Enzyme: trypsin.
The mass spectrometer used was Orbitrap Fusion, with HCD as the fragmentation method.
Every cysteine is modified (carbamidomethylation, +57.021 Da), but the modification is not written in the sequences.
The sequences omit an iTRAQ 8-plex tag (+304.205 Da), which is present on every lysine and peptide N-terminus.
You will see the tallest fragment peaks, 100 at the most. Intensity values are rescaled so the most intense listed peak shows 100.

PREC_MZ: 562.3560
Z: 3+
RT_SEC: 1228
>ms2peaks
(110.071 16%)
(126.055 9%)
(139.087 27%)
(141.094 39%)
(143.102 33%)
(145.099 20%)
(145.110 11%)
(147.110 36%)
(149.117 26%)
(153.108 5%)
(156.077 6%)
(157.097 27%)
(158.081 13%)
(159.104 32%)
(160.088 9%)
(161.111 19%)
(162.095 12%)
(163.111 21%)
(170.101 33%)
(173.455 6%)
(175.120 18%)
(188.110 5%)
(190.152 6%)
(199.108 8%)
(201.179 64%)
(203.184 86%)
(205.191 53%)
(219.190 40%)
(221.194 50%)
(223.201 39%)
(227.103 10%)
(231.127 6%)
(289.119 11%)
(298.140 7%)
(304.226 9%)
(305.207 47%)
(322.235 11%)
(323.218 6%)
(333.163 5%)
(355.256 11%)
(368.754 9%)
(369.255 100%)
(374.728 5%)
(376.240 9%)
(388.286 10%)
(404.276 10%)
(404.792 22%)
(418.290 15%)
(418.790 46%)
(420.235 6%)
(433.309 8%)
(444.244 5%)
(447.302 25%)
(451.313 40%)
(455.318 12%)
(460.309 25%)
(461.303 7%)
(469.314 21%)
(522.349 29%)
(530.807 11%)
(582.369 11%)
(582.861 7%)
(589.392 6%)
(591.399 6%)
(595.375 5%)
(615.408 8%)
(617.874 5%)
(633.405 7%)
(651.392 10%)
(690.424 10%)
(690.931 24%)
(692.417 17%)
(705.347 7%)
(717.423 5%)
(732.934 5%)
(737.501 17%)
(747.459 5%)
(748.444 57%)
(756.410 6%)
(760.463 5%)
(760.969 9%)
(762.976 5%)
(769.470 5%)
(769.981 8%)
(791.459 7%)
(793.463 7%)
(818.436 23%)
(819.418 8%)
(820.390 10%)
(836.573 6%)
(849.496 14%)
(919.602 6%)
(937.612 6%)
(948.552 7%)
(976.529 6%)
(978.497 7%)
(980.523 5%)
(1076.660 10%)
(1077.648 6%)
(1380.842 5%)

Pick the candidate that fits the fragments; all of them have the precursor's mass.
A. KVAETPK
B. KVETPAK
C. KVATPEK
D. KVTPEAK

The answer is D.

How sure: 99%
Fragment annotation:
305.207: tag ion
369.255: b1++
374.728: y4++
418.790: b2++
451.313: y1+
460.309: b3-H2O++
469.314: b3++
522.349: y2+
582.369: b5++
617.874: b6++
651.392: y3+
737.501: b1+
748.444: y4+
836.573: b2+
849.496: y5+
919.602: b3-H2O+
937.612: b3+
948.552: y6+